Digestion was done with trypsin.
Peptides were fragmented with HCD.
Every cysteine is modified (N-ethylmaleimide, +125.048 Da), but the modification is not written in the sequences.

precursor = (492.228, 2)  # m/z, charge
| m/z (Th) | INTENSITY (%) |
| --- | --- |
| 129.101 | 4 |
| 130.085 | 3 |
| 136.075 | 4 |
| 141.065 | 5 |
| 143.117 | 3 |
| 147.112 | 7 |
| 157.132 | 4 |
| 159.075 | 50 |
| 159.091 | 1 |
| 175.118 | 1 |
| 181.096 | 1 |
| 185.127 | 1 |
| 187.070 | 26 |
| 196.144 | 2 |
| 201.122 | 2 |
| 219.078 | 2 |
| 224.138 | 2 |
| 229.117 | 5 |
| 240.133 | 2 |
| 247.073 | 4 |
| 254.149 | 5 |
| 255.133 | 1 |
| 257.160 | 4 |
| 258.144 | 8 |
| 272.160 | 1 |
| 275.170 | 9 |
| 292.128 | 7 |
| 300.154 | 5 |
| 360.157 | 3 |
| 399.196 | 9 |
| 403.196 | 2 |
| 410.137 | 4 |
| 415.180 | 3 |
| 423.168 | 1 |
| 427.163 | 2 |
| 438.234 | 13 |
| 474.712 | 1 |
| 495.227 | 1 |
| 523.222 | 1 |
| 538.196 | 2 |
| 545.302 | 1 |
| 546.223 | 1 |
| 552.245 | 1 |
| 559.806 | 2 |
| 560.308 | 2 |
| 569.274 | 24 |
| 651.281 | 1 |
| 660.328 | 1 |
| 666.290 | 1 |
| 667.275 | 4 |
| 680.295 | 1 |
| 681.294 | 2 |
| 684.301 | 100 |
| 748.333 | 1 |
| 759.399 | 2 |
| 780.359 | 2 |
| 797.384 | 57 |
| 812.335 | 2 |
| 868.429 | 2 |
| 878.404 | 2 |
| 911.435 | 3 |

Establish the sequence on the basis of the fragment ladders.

A neutral mass of 982.441 Da follows from the precursor at m/z 492.228 with charge 2+.

y series, C-terminal residue first, counted from water plus a proton (19.018):
y1 147.112: +128.094 = K
y2 275.170: +128.058 = Q
y3 438.234: +163.064 = Y
y4 569.274: +131.040 = M
y5 684.301: +115.027 = D
y6 797.384: +113.083 = L/I
y7 868.429: +71.045 = A
Interval from the last y ion to the full peptide (MH+): 115.02 = D

Reading the b ions from the N-terminus, with a proton (1.007) as the start:
b ion 187.070: +186.063 = a mass that would fit W, or A + D, or E + G
b ion 300.154: +113.084 = L/I
b ion 415.180: +115.026 = D
b ion 546.223: +131.043 = M
Delta (MH+ - H2O - last b): 419.22 = unidentified residues

This spectrum was matched to DAIDMYQK, which has a computed mass of 982.443 Da. The masses do not tell L from I, so that choice is not read from the ladders.

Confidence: 0.99
Labelled peaks: {"684.30": "y5", "797.38": "y6", "159.08": "a2", "187.07": "b2", "569.27": "y4", "438.23": "y3", "275.17": "y2", "399.20": "y6^2+", "258.14": "y2-NH3", "147.11": "y1", "292.13": "internal YQ", "300.15": "b3", "229.12": "internal ID", "410.14": "internal DMY", "136.08": "immonium Y", "667.28": "y5-NH3", "129.10": "y1-H2O", "257.16": "y2-H2O", "247.07": "internal DM", "157.13": "internal AI-CO", "130.09": "y1-NH3", "415.18": "b4", "360.16": "internal IDM", "538.20": "internal DMYQ", "219.08": "internal DM-CO", "780.36": "y6-NH3", "201.12": "internal ID-CO", "868.43": "y7", "666.29": "y5-H2O", "423.17": "internal MYQ", "185.13": "internal AI", "272.16": "a3", "552.25": "y4-NH3", "546.22": "b5", "523.22": "internal IDMY"}